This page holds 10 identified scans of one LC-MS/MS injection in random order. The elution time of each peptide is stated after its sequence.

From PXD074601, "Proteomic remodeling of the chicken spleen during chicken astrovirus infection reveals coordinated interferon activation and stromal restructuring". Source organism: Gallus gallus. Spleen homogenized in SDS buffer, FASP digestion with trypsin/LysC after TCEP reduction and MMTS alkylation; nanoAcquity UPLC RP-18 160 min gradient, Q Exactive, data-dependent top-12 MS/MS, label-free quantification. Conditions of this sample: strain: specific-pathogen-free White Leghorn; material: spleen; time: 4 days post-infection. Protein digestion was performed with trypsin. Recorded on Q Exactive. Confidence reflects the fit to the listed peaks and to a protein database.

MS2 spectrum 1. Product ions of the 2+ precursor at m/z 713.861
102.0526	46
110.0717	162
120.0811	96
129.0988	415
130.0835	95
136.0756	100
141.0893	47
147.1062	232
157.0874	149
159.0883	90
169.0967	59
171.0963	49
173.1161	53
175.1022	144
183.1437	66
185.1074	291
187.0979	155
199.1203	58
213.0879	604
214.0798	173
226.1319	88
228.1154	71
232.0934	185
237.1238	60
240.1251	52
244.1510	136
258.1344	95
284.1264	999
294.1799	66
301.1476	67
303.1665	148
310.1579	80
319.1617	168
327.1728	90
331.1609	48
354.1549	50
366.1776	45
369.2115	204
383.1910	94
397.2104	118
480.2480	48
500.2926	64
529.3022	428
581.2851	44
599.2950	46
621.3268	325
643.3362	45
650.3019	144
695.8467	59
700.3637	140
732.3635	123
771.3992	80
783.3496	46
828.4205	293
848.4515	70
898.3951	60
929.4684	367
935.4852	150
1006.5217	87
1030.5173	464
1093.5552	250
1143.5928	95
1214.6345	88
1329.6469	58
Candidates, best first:
1. PDALTTGAGNPIGDK (confident)
Assignments:
m/z 213.0879: b2
m/z 284.1264: b3
m/z 301.1476: y3-H2O
m/z 319.1617: y3
m/z 331.1609: int(TTGA)
m/z 369.2115: a4
m/z 383.1910: int(PIGD)
m/z 397.2104: b4
m/z 480.2480: b5-H2O
m/z 529.3022: y5
m/z 581.2851: b6-H2O
m/z 599.2950: b6
m/z 643.3362: y6
m/z 700.3637: y7
m/z 771.3992: y8
m/z 828.4205: y9
m/z 929.4684: y10
m/z 1030.5173: y11
m/z 1143.5928: y12
m/z 1214.6345: y13
m/z 1329.6469: y14
tR = 58.3 min

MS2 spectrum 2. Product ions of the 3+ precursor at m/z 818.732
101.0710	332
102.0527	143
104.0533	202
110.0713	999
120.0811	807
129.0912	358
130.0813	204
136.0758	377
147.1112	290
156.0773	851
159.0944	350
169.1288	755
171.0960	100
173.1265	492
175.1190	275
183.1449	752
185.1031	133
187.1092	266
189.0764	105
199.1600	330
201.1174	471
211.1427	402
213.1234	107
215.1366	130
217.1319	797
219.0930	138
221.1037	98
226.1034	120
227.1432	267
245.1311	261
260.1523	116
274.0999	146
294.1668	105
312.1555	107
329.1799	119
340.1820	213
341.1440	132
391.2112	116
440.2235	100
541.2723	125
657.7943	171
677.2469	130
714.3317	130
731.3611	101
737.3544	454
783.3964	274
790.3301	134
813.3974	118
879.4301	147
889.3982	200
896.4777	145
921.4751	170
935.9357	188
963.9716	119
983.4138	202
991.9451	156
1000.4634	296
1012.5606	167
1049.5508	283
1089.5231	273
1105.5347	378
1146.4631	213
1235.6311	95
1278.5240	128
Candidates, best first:
1. IMPLENMNEFTTHILETVNAH (confident)
Assignments:
m/z 104.0533: imm. M
m/z 110.0713: imm. H
m/z 120.0811: imm. F
m/z 156.0773: y1
m/z 245.1311: b2
m/z 440.2235: y4
m/z 541.2723: y5
m/z 737.3544: y19^3
m/z 783.3964: y7
m/z 813.3974: y14^2
m/z 896.4777: y8
m/z 935.9357: y16^2
m/z 991.9451: y17-NH3^2
m/z 1000.4634: y17^2
m/z 1105.5347: y19^2
m/z 1235.6311: y11
tR = 167.2 min

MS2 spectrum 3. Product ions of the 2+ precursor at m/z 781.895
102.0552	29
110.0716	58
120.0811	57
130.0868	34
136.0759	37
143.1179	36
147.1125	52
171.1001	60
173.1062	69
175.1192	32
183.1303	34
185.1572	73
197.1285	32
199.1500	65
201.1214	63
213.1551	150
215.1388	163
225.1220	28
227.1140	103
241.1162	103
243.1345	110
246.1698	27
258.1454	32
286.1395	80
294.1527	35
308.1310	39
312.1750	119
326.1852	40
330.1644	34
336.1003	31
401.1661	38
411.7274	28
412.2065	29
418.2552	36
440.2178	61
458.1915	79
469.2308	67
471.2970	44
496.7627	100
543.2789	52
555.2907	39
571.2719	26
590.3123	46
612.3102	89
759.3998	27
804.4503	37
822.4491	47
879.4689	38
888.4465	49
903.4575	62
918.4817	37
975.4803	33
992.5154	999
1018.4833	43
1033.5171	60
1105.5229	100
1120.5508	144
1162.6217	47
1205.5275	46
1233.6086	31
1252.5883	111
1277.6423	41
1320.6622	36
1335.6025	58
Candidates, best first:
1. ELSLSN(deam)NTLGDTAVK (probable)
2. ELSLSNN(deam)TLGDTAVK (unlikely)
Assignments (first sequence):
m/z 102.0552: a1
m/z 130.0868: y1-NH3
m/z 147.1125: y1
m/z 215.1388: a2
m/z 225.1220: b2-H2O
m/z 243.1345: b2
m/z 330.1644: b3
m/z 590.3123: y6
m/z 804.4503: y8
m/z 918.4817: y9
m/z 1033.5171: y10
m/z 1120.5508: y11
m/z 1233.6086: y12
m/z 1320.6622: y13
tR = 80.2 min

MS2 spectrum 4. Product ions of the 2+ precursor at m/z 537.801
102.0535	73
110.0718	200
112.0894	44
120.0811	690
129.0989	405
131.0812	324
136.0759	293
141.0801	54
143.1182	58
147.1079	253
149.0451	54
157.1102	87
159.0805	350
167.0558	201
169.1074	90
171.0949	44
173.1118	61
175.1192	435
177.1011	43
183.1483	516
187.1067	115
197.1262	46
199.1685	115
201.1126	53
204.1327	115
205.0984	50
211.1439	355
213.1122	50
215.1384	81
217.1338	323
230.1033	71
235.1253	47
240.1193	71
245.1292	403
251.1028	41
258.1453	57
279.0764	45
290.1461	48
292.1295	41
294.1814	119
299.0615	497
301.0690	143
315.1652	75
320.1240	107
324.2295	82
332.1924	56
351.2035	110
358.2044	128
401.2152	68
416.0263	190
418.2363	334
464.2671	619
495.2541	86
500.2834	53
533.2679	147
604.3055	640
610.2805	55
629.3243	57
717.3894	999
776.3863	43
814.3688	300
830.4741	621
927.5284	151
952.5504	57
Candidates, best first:
1. FPIIADKDR (confident)
Assignments:
m/z 120.0811: imm. F
m/z 157.1102: y1-H2O
m/z 175.1192: y1
m/z 183.1483: int(PI-CO)
m/z 211.1439: int(PI)
m/z 217.1338: a2
m/z 245.1292: b2
m/z 290.1461: y2
m/z 315.1652: int(ADK)
m/z 324.2295: int(PII)
m/z 401.2152: y3-NH3
m/z 464.2671: y8^2
m/z 533.2679: y4
m/z 604.3055: y5
m/z 717.3894: y6
m/z 830.4741: y7
m/z 927.5284: y8
tR = 53.2 min

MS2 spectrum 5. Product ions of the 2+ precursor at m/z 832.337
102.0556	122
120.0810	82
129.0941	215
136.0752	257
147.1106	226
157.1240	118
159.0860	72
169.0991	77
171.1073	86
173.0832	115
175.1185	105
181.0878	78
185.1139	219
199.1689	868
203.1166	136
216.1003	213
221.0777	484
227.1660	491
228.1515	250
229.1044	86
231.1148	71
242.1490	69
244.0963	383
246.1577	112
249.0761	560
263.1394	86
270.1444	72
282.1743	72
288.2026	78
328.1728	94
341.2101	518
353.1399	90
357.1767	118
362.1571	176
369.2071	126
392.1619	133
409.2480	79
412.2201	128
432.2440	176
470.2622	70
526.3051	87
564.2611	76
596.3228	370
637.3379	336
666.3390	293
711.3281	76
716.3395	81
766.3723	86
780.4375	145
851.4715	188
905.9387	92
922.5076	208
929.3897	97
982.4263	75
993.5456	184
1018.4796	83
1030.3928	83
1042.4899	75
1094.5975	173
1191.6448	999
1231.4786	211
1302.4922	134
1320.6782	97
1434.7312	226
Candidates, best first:
1. C(mmts)VLASNC(mmts)DEPMYVK (confident)
Assignments:
m/z 102.0556: imm. E
m/z 136.0752: imm. Y
m/z 147.1106: y1
m/z 221.0777: a2
m/z 249.0761: b2
m/z 362.1571: b3
m/z 392.1619: int(PMY)
m/z 409.2480: y3
m/z 637.3379: y5
m/z 766.3723: y6
m/z 1030.3928: y8
m/z 1231.4786: y10
m/z 1302.4922: y11
tR = 108.4 min

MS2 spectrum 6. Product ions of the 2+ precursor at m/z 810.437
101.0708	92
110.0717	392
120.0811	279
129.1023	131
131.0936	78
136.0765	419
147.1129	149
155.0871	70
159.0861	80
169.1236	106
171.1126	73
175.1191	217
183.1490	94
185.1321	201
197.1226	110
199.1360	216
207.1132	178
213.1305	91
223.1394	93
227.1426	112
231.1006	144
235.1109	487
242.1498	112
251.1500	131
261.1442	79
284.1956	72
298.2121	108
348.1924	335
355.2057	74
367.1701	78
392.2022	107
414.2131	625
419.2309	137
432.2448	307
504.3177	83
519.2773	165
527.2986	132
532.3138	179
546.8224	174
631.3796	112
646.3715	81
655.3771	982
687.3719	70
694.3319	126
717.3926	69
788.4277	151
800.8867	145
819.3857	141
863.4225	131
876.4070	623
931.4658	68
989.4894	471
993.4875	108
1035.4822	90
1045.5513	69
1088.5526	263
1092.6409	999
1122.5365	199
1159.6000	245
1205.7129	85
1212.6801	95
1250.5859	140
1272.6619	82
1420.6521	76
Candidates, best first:
1. AYLLAVLGGNESPTSK (confident)
Assignments:
m/z 129.1023: y1-H2O
m/z 136.0765: imm. Y
m/z 147.1129: y1
m/z 207.1132: a2
m/z 235.1109: b2
m/z 284.1956: int(LAV)
m/z 298.2121: int(LLA)
m/z 348.1924: b3
m/z 432.2448: y4
m/z 504.3177: a5
m/z 519.2773: y5
m/z 532.3138: b5
m/z 631.3796: b6
m/z 819.3857: y8
m/z 876.4070: y9
m/z 989.4894: y10
m/z 1088.5526: y11
m/z 1159.6000: y12
tR = 118.2 min

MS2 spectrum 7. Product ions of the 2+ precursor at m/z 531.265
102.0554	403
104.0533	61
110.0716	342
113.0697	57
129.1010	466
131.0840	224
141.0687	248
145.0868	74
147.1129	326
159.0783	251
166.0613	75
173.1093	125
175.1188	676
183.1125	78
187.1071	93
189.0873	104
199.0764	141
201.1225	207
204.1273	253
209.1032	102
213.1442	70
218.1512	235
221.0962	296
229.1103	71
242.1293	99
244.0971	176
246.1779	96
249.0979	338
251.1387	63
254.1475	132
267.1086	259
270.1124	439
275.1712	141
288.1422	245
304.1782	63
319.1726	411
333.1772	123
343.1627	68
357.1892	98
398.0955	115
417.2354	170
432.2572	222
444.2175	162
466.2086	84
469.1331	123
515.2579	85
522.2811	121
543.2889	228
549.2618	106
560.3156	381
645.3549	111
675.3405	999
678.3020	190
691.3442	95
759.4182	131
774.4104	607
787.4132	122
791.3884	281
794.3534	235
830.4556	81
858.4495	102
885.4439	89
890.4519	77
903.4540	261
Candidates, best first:
1. ASEVDQIGSR (confident)
Assignments:
m/z 102.0554: imm. E
m/z 131.0840: a2
m/z 159.0783: b2
m/z 175.1188: y1
m/z 319.1726: y3
m/z 343.1627: int(VDQ)
m/z 432.2572: y4
m/z 543.2889: y5-NH3
m/z 560.3156: y5
m/z 675.3405: y6
m/z 774.4104: y7
m/z 885.4439: y8-H2O
m/z 903.4540: y8
tR = 32.5 min

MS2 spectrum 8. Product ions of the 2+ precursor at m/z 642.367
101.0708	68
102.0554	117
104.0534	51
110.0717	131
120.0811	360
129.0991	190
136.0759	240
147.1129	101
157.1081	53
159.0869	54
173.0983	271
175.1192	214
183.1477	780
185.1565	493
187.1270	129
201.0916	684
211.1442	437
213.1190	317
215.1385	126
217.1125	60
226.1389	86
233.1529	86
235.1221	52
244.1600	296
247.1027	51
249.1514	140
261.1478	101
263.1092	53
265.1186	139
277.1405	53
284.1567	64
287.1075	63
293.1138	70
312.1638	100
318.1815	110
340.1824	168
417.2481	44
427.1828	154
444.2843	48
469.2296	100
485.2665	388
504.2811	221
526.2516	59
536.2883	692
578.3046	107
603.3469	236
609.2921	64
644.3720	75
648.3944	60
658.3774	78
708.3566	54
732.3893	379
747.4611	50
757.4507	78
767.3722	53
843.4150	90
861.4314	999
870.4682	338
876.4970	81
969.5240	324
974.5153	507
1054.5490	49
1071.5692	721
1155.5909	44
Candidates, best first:
1. VLPLEEVSIER (confident)
Assignments:
m/z 102.0554: imm. E
m/z 157.1081: y1-H2O
m/z 175.1192: y1
m/z 417.2481: y3
m/z 469.2296: int(PLEE)
m/z 504.2811: y4
m/z 536.2883: y9^2
m/z 603.3469: y5
m/z 732.3893: y6
m/z 843.4150: y7-H2O
m/z 861.4314: y7
m/z 974.5153: y8
m/z 1054.5490: y9-NH3
m/z 1071.5692: y9
tR = 101.3 min

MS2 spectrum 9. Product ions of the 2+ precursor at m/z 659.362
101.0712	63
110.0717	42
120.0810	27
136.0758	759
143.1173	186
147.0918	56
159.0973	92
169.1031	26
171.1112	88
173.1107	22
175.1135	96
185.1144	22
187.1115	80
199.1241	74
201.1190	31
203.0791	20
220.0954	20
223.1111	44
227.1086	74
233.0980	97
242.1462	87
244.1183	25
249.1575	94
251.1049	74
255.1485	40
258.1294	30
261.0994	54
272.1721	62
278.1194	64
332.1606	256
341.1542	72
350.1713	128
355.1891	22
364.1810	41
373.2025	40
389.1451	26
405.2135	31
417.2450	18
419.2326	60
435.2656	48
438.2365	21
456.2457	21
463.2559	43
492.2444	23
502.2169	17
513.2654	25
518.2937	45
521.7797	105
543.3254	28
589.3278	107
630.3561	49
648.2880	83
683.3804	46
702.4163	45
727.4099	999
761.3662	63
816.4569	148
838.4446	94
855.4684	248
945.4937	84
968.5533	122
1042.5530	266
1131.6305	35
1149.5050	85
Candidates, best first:
1. VSYLQPSGLTPR (confident)
Assignments:
m/z 101.0712: imm. Q
m/z 136.0758: imm. Y
m/z 143.1173: int(GL-CO)
m/z 171.1112: int(GL)
m/z 251.1049: int(SY)
m/z 255.1485: y2-NH3
m/z 272.1721: y2
m/z 332.1606: b3-H2O
m/z 350.1713: b3
m/z 405.2135: int(YLQ)
m/z 419.2326: y8-H2O^2
m/z 456.2457: int(PSGLT)
m/z 463.2559: b4
m/z 492.2444: int(SYLQ)
m/z 543.3254: y5
m/z 630.3561: y6
m/z 727.4099: y7
m/z 838.4446: y8-NH3
m/z 855.4684: y8
m/z 968.5533: y9
tR = 75.6 min

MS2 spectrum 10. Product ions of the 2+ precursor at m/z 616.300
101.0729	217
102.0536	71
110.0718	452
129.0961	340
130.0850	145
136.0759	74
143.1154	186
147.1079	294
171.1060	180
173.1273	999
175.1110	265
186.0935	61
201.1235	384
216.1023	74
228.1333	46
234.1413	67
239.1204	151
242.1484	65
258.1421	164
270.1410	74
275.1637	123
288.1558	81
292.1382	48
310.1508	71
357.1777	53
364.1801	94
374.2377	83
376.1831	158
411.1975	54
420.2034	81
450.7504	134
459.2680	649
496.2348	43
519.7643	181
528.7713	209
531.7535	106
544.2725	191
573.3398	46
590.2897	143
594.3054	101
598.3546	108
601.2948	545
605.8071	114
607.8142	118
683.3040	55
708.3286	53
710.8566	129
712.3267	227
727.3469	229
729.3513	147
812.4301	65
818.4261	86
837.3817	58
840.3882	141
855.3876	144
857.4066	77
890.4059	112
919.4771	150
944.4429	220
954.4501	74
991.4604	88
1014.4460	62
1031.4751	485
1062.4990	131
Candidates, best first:
1. SLSSQQGPAGGDK (confident)
Assignments:
m/z 130.0850: y1-NH3
m/z 173.1273: a2
m/z 201.1235: b2
m/z 288.1558: b3
m/z 357.1777: b4-H2O
m/z 376.1831: y4
m/z 411.1975: int(QQGP)
m/z 420.2034: y9-H2O^2
m/z 544.2725: y6
m/z 601.2948: y7
m/z 712.3267: y8-NH3
m/z 729.3513: y8
m/z 840.3882: y9-NH3
m/z 857.4066: y9
m/z 944.4429: y10
m/z 1014.4460: y11-NH3
m/z 1031.4751: y11
tR = 21.1 min